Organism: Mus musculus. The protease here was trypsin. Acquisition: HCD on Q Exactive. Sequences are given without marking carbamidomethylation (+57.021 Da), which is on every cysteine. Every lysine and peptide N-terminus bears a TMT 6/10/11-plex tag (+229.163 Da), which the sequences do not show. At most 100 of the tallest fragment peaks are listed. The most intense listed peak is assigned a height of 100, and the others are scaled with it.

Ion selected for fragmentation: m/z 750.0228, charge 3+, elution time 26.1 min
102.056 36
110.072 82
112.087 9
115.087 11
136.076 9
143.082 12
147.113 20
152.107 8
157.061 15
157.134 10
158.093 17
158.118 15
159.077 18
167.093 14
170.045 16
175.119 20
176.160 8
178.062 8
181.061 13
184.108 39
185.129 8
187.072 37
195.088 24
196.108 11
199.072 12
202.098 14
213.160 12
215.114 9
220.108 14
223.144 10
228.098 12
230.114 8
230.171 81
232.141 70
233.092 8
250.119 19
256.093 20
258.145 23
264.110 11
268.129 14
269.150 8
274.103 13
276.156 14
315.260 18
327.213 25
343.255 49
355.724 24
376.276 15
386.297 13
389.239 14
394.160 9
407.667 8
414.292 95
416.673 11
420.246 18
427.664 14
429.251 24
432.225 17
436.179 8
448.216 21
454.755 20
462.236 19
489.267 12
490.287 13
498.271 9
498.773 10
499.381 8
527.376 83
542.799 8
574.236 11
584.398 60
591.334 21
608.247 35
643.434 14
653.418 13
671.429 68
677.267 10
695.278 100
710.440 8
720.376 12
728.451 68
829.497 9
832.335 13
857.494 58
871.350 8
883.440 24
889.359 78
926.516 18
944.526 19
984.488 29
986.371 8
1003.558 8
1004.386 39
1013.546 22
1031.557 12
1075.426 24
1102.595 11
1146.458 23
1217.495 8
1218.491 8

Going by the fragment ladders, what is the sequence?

The precursor, m/z 750.0228 with charge state 3+, has neutral mass 2247.047 Da.

y series, reading in from the C-terminus, initial value water plus a proton (19.018):
y1 175.119: +156.101 = R
y2 232.141: +57.022 = G
y4 448.216: +216.075 = possibly D + T, or E + S
y5 608.247: +160.031 = C(+57.02)
y6 695.278: +87.031 = S
y7 832.335: +137.057 = H
y8 889.359: +57.024 = G
y9 1004.386: +115.027 = D
y10 1075.426: +71.040 = A
y11 1146.458: +71.032 = A
y12 1217.495: +71.037 = A
Final y -> MH+: 1030.56 = a gap of unknown composition

b-ion series, N-terminus onward, starting at 1.007 (a proton):
b1 343.255: +342.248 = L/I with the terminal +229.16
b2 414.292: +71.037 = A
b3 527.376: +113.084 = L/I
b4 584.398: +57.022 = G
b5 671.429: +87.031 = S
b6 728.451: +57.022 = G
b7 857.494: +129.043 = E
b8 944.526: +87.032 = S
b9 1031.557: +87.031 = S
b10 1102.595: +71.038 = A

What the steps support is LALGSGESSAAADGHSC<216.075>GR; they leave the rest open. Any L could be I.

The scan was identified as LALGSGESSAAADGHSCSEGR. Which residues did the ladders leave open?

216.075 = SE (calculated 216.075)
Whole peptide: calculated 2247.039 Da, measured 2247.047.

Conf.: very high, 99%
Ions assigned: 695.278 = y6 | 414.292 = b2 | 527.376 = b3 | 110.072 = imm. H | 230.171 = tag ion | 889.359 = y8 | 232.141 = y2 | 728.451 = b6 | 671.429 = b5 | 584.398 = b4 | 857.494 = b7 | 343.255 = b1 | 1004.386 = y9 | 187.072 = GE internal | 102.056 = imm. E | 608.247 = y5 | 195.088 = GH internal | 1075.426 = y10 | 1146.458 = y11 | 258.145 = LGS internal | 1013.546 = b9-H2O | 448.216 = y4 | 256.093 = SGE-H2O internal | 175.119 = y1 | 944.526 = b8 | 926.516 = b8-H2O | 315.260 = a1 | 159.077 = SA internal | 158.093 = y1-NH3 | 643.434 = a5 | 167.093 = GH-CO internal | 274.103 = SGE internal | 653.418 = b5-H2O | 832.335 = y7 | 386.297 = a2 | 1031.557 = b9 | 143.082 = AA internal | 115.087 = AA-CO internal | 1102.595 = b10 | 416.673 = y7^2 | 677.267 = y6-H2O | 157.134 = AL-CO internal | 112.087 = imm. R-NH3 | 829.497 = a7 | 215.114 = y2-NH3 | 499.381 = a3 | 1003.558 = a9 | 230.114 = SAA internal | 710.440 = b6-H2O | 1218.491 = y12+i | 185.129 = AL internal | 436.179 = y8-H2O^2 | 1217.495 = y12 | 871.350 = y8-H2O | 986.371 = y9-H2O | 407.667 = y7-H2O^2